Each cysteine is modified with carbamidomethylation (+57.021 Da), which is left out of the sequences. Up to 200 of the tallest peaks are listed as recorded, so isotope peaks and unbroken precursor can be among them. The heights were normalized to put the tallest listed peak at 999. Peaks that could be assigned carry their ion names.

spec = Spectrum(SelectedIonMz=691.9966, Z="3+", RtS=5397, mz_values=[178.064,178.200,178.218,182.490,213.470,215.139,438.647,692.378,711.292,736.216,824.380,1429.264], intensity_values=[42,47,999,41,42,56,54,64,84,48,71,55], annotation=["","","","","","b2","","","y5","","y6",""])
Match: LTEFVADMTK[GG]IFDNCR, low
Observed mass: 2072.968 Da

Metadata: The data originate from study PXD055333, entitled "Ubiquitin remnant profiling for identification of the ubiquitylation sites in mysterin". The biological source of the sample is Homo sapiens. Recorded for this sample: strain: HEK293T; material: cells; genotype: mysterin RING finger mutant (H4014N) overexpression; extract: K-ε-GG ubiquitin remnant peptide enrichment. The proteins had been digested by trypsin. Spectra from Orbitrap Fusion Lumos, fragmentation method HCD.